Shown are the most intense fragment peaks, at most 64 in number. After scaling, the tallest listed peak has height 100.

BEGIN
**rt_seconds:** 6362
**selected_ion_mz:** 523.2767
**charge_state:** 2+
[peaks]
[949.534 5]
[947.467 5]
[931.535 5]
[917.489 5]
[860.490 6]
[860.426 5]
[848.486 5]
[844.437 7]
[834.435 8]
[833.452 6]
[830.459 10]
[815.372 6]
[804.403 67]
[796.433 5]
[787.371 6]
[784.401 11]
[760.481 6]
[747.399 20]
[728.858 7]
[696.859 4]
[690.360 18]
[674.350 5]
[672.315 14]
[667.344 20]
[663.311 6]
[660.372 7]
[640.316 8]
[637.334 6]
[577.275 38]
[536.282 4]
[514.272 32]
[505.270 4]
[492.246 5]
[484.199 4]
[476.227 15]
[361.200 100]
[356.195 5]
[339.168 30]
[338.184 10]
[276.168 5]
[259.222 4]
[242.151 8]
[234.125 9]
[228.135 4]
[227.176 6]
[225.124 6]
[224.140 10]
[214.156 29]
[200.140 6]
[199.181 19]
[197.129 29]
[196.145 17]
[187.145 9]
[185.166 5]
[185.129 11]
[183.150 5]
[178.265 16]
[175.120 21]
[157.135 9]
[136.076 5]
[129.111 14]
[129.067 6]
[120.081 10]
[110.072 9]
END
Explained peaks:
* 361.200 = y2
* 804.403 = y6
* 577.275 = y4
* 514.272 = prec-H2O(2+)
* 339.168 = b3-NH3
* 214.156 = a2
* 175.120 = y1
* 667.344 = b6-H2O
* 690.360 = y5
* 476.227 = y3
* 338.184 = b3-H2O
* 224.140 = b2-H2O
* 242.151 = b2
* 787.371 = y6-NH3
* 200.140 = int IN-CO
* 225.124 = b2-NH3
* 917.489 = y7
* 356.195 = b3
* 228.135 = int IN
Rank 1: QINLTDWR
Estimated probability: 0.99
Modifications: none
Calculated mass: 1044.5352 Da
Error: +3.4 ppm
Explained intensity: 53%
Bonds covered: 7 of 7
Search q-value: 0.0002
Source protein: Probable lipoprotein ABC transporter, permease protein (RHE_CH01624, Q2K9R3)
Position in protein: 215-222
Organism: Rhizobium etli

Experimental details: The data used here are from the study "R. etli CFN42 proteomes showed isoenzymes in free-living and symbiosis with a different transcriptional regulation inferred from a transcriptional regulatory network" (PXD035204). Derived from Rhizobium etli CFN 42. Sample details: strain: CFN42; material: bacteroids from root nodules; setting: symbiosis with Phaseolus vulgaris; time: 18 days post-inoculation. Cleaved with trypsin. The fragmentation method was HCD, and the measurements were made on LTQ.